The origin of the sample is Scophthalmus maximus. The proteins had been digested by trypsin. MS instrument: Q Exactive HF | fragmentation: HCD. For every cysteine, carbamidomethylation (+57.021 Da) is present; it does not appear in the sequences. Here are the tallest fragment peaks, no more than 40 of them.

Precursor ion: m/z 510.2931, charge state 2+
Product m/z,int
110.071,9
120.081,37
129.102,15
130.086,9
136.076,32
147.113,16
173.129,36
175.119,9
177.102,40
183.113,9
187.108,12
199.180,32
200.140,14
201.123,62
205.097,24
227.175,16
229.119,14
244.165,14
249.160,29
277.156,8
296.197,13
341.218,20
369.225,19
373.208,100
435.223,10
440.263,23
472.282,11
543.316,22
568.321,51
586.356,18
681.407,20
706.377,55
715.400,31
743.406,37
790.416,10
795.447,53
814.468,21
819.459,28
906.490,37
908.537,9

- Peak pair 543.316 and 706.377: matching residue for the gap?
  Gap of 163.061 observed, consistent with residue mass 163.063 for tyrosine (Y).

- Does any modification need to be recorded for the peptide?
  The answer is no.

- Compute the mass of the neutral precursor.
  Mass (neutral) 1018.572 Da, computed as (m/z − 1.00728) × 2.

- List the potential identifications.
  ISIYAVPEK
Confidence: 99%

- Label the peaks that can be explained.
  y1 at 147.11 | y3 at 373.21 | y4 at 472.28 | y5 at 543.32 | y6 at 706.38 | y7 at 819.46 | y8 at 906.49 | b2 at 201.12 | y1-H2O at 129.10 | y1-NH3 at 130.09 | b2-H2O at 183.11 | b3-H2O at 296.20 | a2 at 173.13 | int IY-CO at 249.16 | int IY at 277.16 | int SIYA at 435.22 | imm Y at 136.08

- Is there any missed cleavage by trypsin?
  No missed cleavages.